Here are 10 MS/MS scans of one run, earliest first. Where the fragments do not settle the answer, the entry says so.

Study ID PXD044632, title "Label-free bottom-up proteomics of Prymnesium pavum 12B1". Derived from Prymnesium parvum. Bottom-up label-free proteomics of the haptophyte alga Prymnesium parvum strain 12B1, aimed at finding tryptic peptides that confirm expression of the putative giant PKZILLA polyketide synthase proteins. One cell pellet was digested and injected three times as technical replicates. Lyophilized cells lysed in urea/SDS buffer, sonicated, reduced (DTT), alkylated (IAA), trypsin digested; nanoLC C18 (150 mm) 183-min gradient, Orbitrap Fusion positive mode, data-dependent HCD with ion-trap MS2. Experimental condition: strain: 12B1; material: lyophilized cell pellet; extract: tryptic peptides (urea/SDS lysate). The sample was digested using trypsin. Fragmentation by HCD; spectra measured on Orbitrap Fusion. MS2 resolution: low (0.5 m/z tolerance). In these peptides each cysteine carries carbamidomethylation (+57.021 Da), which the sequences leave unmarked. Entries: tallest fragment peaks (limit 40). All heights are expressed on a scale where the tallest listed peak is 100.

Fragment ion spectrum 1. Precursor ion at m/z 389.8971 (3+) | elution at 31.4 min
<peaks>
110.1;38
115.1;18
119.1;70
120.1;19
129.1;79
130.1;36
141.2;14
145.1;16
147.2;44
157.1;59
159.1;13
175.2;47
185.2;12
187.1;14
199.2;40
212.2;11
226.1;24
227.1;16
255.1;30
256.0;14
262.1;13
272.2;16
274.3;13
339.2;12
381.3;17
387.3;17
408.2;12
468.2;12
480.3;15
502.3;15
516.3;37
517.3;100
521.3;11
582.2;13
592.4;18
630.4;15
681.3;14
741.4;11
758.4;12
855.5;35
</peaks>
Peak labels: [(175.2, "y1 +R"), (274.3, "y2 +V"), (387.3, "y3 +L"), (502.3, "y4 +D"), (630.4, "y5 +Q"), (758.4, "y6 +Q"), (855.5, "y7 +P"), (185.2, "b2 +AI"), (741.4, "y6-NH3"), (521.3, "b5-NH3")]
Proposed peptide: AIKPQQDLVR
Confidence: firm, 99%
Formula: C51H90N16O15 | Theoretical neutral mass: 1166.6772 Da | Protein's organism: Prymnesium parvum | Precursor neutral mass: 1166.669 Da | Stretches of unproven order: A1-I2

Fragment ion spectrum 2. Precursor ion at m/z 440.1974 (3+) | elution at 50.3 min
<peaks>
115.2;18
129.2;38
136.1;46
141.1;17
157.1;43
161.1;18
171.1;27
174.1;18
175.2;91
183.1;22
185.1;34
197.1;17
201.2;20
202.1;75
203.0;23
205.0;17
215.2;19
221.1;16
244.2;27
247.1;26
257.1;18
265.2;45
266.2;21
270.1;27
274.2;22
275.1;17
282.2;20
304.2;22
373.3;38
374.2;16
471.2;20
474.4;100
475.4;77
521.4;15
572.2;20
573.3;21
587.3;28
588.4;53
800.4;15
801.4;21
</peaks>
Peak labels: [(175.2, "y1 +R"), (197.1, "y3²⁺ +AM[Oxidation]"), (471.2, "y10²⁺"), (157.1, "y1-H2O"), (304.2, "y2-H2O"), (274.2, "b2-H2O"), (136.1, "immonium Y")]
Proposed peptide: KYSGASGSGMAM[Oxidation]R
Confidence: speculative, 20%
Also possible: KYSGASGSGM[Oxidation]AMR - speculative, 15%; something unlisted - fair, 65%
Precursor neutral mass: 1317.570 Da

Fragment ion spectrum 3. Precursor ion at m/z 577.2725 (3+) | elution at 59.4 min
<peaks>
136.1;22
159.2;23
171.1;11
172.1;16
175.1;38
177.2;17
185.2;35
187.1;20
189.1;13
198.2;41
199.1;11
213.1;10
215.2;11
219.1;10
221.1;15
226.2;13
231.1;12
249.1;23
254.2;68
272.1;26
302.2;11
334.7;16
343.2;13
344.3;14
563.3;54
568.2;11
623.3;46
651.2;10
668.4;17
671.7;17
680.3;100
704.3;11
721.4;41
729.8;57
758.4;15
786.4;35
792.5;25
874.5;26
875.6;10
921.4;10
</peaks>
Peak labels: [(175.1, "y1 +R"), (668.4, "y5"), (334.7, "y5²⁺"), (623.3, "y10²⁺"), (680.3, "y11²⁺ +N"), (729.8, "y12²⁺ +V"), (786.4, "y13²⁺ +L"), (159.2, "b2 +GT"), (272.1, "b3 +L"), (254.2, "b3-H2O"), (343.2, "a4"), (136.1, "immonium Y")]
Proposed peptide: GTLVNGEEFDSSYRR
Confidence: firm, 99%
Formula: C73H112N22O27 | Theoretical neutral mass: 1728.8067 Da | Protein's organism: Prymnesium parvum | Precursor neutral mass: 1728.796 Da | Stretches of unproven order: G1-T2, G6-D10, S11-R14

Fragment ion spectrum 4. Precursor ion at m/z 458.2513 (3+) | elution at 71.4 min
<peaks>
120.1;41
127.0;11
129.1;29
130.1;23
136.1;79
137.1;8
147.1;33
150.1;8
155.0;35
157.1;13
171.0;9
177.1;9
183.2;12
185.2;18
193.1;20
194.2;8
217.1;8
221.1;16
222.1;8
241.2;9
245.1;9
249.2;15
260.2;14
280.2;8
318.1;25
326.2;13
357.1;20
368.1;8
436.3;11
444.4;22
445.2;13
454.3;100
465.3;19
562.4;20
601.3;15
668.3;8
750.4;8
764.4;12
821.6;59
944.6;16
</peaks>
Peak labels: [(147.1, "y1 +K"), (260.2, "y2 +I"), (444.4, "y4 +AL"), (280.2, "y5²⁺ +D"), (129.1, "y1-H2O"), (183.2, "b2-H2O"), (465.3, "b8²⁺ or y8²⁺")]
Proposed peptide: EADQLTRDALIK
Confidence: fair, 70%
Also possible: something unlisted - speculative, 30%
Precursor neutral mass: 1371.732 Da

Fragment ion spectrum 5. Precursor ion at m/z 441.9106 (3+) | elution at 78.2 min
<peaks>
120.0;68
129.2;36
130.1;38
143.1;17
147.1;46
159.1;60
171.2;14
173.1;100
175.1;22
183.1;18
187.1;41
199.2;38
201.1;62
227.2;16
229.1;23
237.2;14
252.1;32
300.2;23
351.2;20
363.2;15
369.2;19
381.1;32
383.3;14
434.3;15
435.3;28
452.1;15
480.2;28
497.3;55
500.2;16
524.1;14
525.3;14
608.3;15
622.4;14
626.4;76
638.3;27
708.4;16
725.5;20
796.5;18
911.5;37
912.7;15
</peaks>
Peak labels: [(147.1, "y1 +K"), (383.3, "y3 +HV"), (497.3, "y5 +GG"), (626.4, "y6 +E"), (725.5, "y7 +V"), (363.2, "y7²⁺"), (796.5, "y8 +A"), (911.5, "y9 +D"), (187.1, "b2 +VS"), (300.2, "b3 +L"), (129.2, "y1-H2O"), (130.1, "y1-NH3"), (229.1, "y2-NH3"), (480.2, "y5-NH3"), (608.3, "y6-H2O"), (708.4, "y7-NH3"), (159.1, "a2"), (912.7, "y9 13C")]
Proposed peptide: VSLLDAVEGGHVK
Confidence: firm, 99%
Formula: C58H98N16O19 | Theoretical neutral mass: 1322.7194 Da | Protein's organism: Prymnesium parvum | Precursor neutral mass: 1322.710 Da | Stretches of unproven order: V1-S2, H11-V12

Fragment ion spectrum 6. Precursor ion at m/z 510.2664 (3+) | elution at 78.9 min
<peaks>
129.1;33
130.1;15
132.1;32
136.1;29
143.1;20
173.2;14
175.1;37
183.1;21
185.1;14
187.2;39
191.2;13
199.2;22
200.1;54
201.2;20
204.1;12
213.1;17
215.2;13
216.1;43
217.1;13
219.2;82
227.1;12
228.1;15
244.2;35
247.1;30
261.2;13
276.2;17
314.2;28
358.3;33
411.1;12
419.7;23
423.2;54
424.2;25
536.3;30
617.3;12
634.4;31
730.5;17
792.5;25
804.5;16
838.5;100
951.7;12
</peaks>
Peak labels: [(175.1, "y1 +R"), (411.1, "y3 +HV"), (314.2, "y5²⁺ +SE"), (838.5, "y7 +PN"), (419.7, "y7²⁺"), (951.7, "y8 +L"), (247.1, "b2 +FV"), (219.2, "a2")]
Proposed peptide: FVISMLPNSEHVR
Confidence: good, 90%
Also possible: GWQEGLQLMKPGGK - speculative, 5%
Formula: C68H109N19O19S | Theoretical neutral mass: 1527.7868 Da | Protein's organism: Prymnesium parvum | Precursor neutral mass: 1527.777 Da | Stretches of unproven order: F1-V2, I3-M5, P7-N8, S9-E10, H11-V12

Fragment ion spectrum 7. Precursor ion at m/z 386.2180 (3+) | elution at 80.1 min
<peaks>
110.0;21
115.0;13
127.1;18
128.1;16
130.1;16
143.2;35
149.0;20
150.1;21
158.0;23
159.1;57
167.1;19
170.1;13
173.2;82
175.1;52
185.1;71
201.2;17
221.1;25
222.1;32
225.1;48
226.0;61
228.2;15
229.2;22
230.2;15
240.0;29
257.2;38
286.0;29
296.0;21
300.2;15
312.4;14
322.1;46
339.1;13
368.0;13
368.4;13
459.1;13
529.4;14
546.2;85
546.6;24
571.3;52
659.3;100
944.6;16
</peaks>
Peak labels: no assignments
Proposed peptide: unidentified
Precursor neutral mass: 1155.632 Da

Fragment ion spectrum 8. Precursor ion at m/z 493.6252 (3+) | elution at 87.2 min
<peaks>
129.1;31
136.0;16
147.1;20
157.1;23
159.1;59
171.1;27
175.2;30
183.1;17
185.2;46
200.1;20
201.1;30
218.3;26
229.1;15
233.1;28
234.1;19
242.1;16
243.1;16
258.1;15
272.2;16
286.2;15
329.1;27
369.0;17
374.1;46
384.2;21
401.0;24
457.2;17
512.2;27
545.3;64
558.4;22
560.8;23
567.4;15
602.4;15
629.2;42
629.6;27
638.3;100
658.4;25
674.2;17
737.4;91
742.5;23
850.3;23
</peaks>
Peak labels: [(147.1, "y1 +K"), (218.3, "y2 +A"), (159.1, "y3²⁺ +V"), (374.1, "y4 +G"), (558.4, "y6 +AL"), (629.2, "y7 +A"), (742.5, "y8 +L"), (638.3, "b6"), (737.4, "b7 +V"), (850.3, "b8 +L"), (129.1, "y1-H2O"), (200.1, "y2-H2O"), (201.1, "y2-NH3")]
Proposed peptide: APRPSEVLAALGVAK
Confidence: firm, 99%
Formula: C66H115N19O19 | Theoretical neutral mass: 1477.8617 Da | Protein's organism: Prymnesium parvum | Precursor neutral mass: 1477.854 Da | Stretches of unproven order: A1-E6, A10-L11

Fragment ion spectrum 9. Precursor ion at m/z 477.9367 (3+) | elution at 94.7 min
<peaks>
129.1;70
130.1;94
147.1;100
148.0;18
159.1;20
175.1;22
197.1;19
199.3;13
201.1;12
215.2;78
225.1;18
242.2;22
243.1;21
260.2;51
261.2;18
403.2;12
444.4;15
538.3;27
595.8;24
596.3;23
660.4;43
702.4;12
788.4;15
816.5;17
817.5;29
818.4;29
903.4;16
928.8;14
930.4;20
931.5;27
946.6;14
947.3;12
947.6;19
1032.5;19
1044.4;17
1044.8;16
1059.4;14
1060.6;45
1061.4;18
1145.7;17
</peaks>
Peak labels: [(147.1, "y1 +K"), (260.2, "y2 +L"), (444.4, "y4 +AL"), (538.3, "y9²⁺"), (595.8, "y10²⁺ +D"), (660.4, "y11²⁺ +E"), (1059.4, "b9"), (129.1, "y1-H2O"), (130.1, "y1-NH3"), (242.2, "y2-H2O"), (225.1, "b2-H2O"), (215.2, "a2")]
Proposed peptide: LEDMRFPVALLK
Confidence: firm, 98%
Formula: C66H110N16O17S | Theoretical neutral mass: 1430.7956 Da | Protein's organism: Prymnesium parvum | Precursor neutral mass: 1430.788 Da | Stretches of unproven order: M4-V8

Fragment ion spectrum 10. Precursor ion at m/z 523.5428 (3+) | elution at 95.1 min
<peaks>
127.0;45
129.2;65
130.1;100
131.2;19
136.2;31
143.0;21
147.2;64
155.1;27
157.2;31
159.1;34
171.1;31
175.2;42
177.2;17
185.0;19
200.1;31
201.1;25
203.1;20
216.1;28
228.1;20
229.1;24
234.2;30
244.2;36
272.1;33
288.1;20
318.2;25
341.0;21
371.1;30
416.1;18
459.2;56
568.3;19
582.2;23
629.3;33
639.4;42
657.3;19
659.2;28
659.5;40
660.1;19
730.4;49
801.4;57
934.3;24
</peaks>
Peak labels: no assignments
Proposed peptide: unidentified
Precursor neutral mass: 1567.607 Da